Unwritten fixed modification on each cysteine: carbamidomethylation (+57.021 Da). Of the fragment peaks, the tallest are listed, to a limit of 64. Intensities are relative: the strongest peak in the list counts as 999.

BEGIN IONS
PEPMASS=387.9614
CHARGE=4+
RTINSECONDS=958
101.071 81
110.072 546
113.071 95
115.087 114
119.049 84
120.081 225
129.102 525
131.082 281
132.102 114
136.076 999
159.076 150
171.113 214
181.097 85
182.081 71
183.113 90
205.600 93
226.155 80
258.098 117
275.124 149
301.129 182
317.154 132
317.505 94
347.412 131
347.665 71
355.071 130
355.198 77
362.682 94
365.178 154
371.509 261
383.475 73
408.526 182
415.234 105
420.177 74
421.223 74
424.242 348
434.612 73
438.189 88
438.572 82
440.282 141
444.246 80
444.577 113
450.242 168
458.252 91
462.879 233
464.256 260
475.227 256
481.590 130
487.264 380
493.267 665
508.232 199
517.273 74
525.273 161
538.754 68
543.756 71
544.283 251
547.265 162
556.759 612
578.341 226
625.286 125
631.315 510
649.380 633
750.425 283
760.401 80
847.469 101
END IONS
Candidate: ASARTTNPTAKRQF - 99%
Mods: none | Chemical formula: C65H109N23O21 | Calculated monoisotopic mass: 1547.8168 Da | Error: -0.2 ppm | Share of listed intensity explained: 30% | Bonds covered: 8 of 13 | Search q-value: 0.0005 | Protein: Talin-1 (TLN1, Q9Y490) | Protein positions: 1512-1525 | Organism: Homo sapiens | Neutral mass: 1547.816 Da
Matched peaks: 493.267 y13^3+; 649.380 y5; 487.264 b5; 424.242 y7^2+; 750.425 y6; 131.082 a2; 464.256 y12^3+; 578.341 y4; 120.081 immonium F; 450.242 y3; 159.076 b2; 415.234 y7-H2O^2+; 101.071 immonium Q

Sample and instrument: Derived from Homo sapiens. Experimental condition: material: prefrontal cortex, sarkosyl-insoluble filament extract; clinical group: FTLD-TDP type C; extract: sarkosyl-insoluble, chymotrypsin digest; fraction: 4. The proteins were cleaved with chymotrypsin. Spectra were recorded on Q Exactive Plus using HCD fragmentation.